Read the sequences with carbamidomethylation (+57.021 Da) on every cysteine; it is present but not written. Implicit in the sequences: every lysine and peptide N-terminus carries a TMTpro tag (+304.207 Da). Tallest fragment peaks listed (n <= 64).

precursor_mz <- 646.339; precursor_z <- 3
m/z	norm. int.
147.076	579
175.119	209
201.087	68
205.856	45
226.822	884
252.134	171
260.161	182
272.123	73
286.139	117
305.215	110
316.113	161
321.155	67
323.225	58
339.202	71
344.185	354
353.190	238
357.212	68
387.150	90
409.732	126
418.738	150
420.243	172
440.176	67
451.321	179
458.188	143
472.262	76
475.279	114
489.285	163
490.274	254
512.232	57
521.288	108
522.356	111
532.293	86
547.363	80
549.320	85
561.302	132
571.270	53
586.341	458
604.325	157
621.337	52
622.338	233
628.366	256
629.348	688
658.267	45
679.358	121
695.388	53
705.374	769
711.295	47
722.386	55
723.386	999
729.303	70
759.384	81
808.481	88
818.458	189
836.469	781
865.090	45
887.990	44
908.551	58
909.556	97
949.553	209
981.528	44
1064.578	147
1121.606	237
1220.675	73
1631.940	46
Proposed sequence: DTTTIIDGVGEEAAIQ
Chance of being right: 0.99
Molecular formula: C76[13C]7H138N18[15N]2O32; Explained intensity: 46%; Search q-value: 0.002; Precursor neutral mass: 1935.995 Da; Residues whose order the peaks leave open: G10-A14
Fragment assignments: 147.08: y1; 201.09: internal EA; 260.16: y2; 272.12: internal DGV; 286.14: internal IDG; 305.22: intact tag; 316.11: internal GEE; 387.15: internal GEEA; 420.24: b1; 521.29: b2; 604.33: b3-H2O; 622.34: b3; 695.39: a4; 705.37: b4-H2O; 723.39: b4; 818.46: b5-H2O; 836.47: b5; 949.55: b6; 1064.58: b7; 1121.61: b8; 1220.68: b9

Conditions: Protease for the digest: trypsin. Source instrument: Orbitrap Fusion Lumos.